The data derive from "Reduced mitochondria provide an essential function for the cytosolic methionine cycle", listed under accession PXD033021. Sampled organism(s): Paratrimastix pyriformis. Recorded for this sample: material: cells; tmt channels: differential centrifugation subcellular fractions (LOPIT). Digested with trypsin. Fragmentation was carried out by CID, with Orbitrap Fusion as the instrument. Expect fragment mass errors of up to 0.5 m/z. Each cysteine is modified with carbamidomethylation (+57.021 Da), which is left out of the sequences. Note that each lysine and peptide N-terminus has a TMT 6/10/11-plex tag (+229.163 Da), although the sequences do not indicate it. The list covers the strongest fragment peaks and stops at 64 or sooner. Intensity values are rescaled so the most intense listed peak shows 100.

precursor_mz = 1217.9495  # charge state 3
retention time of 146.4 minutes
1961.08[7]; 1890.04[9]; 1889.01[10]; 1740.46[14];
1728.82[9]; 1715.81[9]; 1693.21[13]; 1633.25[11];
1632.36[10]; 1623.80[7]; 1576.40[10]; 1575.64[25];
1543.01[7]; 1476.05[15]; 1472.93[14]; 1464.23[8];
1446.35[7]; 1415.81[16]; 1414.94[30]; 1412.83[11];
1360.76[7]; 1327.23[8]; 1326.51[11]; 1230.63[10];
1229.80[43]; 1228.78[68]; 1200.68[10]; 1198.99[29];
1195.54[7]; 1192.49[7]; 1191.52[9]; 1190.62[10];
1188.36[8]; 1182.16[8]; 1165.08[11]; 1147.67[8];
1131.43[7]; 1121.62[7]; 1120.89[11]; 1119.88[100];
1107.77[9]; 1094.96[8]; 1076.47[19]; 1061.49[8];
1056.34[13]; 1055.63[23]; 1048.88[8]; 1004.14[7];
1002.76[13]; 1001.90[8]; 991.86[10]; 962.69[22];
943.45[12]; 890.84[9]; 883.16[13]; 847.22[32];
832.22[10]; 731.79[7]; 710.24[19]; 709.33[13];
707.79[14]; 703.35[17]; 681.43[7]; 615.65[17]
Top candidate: IGLPVPHGFTITTEACGEQWPEGLEAEISQR (almost certain, 99%)
Formula: C159[13C]4H252N41[15N]O51S; Calculated monoisotopic mass: 3650.8242 Da; Matched intensity: 47%; Bonds covered: 10 of 30; Observed mass: 3650.827 Da; Order not fixed by the main ion series: I1-F9, T10-E14, G17-E18, P21-E22, G23-E25, A26-E27, I28-R31
Marked peaks:
703.35 → y6
847.22 → b14(2+)
962.69 → b16(2+)
1002.76 → y9
1055.63 → b18(2+)
1119.88 → b19(2+)
1147.67 → b9
1228.78 → y11
1229.80 → y11 iso1
1414.94 → y12
1415.81 → y12 iso1
1543.01 → y13
1575.64 → b27(2+)
1693.21 → b14
1728.82 → y15
1889.01 → y16
1890.04 → y16 iso1